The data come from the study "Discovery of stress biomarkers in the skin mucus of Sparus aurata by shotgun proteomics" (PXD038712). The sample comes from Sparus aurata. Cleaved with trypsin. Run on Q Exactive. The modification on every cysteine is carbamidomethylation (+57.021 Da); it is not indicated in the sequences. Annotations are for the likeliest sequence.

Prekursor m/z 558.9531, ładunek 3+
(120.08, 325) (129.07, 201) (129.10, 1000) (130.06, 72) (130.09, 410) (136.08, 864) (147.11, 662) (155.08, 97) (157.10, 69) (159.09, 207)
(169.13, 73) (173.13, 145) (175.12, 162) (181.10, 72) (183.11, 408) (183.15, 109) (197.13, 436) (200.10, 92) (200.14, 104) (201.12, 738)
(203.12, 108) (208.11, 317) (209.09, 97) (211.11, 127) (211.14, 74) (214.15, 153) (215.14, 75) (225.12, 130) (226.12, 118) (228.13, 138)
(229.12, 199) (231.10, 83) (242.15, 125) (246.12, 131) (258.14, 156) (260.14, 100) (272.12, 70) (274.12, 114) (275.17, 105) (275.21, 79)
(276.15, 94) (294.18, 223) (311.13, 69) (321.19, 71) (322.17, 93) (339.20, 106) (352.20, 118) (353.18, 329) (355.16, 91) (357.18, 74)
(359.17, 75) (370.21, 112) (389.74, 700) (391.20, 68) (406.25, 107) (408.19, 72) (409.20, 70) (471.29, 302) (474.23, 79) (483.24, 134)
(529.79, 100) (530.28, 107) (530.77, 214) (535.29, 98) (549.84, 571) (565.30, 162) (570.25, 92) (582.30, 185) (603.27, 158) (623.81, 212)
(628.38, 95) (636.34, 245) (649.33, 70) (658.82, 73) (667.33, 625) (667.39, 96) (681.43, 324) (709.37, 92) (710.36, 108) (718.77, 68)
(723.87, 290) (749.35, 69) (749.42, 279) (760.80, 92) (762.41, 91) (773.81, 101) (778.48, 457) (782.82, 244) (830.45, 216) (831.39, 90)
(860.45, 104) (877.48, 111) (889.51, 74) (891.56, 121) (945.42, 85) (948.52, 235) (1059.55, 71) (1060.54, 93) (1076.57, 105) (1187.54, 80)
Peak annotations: 147.11 [y1 +K]; 275.21 [y2 +K]; 406.25 [y3 +M]; 535.29 [y4 +E]; 636.34 [y5 +T]; 749.42 [y6 +L]; 877.48 [y7 +Q]; 948.52 [y8 +A]; 1076.57 [y9 +Q]; 225.12 [b2 +(pyro)-QL]; 353.18 [b3 +Q]; 129.10 [y1-H2O]; 130.09 [y1-NH3]; 860.45 [y7-NH3]; 1059.55 [y9-NH3]; 529.79 [y9-H2O++]; 530.28 [y9-NH3++]; 197.13 [a2]
Leading candidate: (pyro)-QLQM(ox)VQAQLTEMKK (prob. 90%)
Calculated monoisotopic mass: 1673.8481 Da; Explained intensity: 25%; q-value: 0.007; Order not fixed by the main ion series: Q1-L2, M4-V5
Another precursor seems to contribute: SERTELDNYGVDFK, 3+, precursor 558.26. Ions: 294.18 [y2]; 409.20 [y3]; 474.23 [b4]; 565.30 [y5]; 603.27 [b5]; 945.42 [b8]